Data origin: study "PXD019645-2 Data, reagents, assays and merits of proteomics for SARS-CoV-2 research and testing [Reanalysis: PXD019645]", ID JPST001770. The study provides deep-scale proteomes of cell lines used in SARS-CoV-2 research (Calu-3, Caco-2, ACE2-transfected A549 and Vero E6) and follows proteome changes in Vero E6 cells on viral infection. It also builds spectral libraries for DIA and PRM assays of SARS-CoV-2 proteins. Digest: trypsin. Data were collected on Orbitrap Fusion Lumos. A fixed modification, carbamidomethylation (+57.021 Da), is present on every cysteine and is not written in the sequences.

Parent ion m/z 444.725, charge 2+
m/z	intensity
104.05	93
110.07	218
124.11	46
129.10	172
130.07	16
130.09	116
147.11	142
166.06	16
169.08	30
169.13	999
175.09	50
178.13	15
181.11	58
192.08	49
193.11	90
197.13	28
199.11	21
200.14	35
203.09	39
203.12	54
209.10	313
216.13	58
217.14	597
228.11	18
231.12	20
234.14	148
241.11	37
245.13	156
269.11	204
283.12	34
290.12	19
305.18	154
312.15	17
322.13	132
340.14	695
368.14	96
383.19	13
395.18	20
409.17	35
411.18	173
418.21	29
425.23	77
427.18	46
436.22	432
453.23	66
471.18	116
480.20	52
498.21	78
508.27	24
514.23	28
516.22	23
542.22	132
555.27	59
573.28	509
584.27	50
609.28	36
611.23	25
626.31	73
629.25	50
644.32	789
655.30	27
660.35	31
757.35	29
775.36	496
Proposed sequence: IMCLHSK
Certainty: good
Alternatives: -
PTMs: only the fixed ones
Molecular formula: C37H65N11O10S2
Calculated monoisotopic mass: 887.4357 Da
Explained intensity: 41%
Order taken from the database: C3-H5
Annotation:
imm. M: 104.05
imm. H: 110.07
y1-H2O: 129.10
y1-NH3: 130.09
y1: 147.11
y2-H2O: 216.13
a2: 217.14
y2: 234.14
b2: 245.13
CLH internal: 411.18
CLHS internal: 498.21
MCLH internal: 542.22
y5-H2O: 626.31
y5: 644.32
b5: 655.30
y6-H2O: 757.35
y6: 775.36